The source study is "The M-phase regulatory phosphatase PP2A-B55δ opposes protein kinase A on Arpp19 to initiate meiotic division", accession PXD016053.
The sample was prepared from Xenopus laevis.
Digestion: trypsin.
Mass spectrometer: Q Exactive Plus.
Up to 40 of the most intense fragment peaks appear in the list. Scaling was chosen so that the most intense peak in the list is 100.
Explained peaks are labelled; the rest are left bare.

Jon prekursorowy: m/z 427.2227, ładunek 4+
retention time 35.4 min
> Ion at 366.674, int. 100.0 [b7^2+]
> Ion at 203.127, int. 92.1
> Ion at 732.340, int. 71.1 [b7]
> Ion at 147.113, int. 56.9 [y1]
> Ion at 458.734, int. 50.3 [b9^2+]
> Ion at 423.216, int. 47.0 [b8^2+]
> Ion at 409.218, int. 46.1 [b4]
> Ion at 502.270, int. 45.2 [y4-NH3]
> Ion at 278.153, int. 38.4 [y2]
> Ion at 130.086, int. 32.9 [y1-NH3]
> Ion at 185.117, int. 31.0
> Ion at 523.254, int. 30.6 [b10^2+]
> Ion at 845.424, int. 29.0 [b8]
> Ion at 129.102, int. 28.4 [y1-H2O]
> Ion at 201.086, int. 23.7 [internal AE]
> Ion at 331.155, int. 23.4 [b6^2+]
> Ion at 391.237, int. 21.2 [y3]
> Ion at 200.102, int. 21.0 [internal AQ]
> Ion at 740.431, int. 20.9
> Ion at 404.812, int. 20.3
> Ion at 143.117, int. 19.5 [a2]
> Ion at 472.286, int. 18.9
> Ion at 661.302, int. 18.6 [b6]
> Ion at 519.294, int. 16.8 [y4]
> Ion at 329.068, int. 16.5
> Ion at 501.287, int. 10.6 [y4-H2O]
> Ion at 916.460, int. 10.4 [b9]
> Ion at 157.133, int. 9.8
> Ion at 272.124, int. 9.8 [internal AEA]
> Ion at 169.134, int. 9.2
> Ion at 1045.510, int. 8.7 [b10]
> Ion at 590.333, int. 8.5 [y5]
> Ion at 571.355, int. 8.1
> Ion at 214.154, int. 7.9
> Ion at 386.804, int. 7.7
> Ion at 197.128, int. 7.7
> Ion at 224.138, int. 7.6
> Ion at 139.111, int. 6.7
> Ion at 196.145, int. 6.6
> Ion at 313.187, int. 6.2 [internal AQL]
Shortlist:
- AVHTHDAIAEAAQLMK [0.99]
PTMs: none; Calculated mass: 1704.8617 Da; Matched intensity: 74%; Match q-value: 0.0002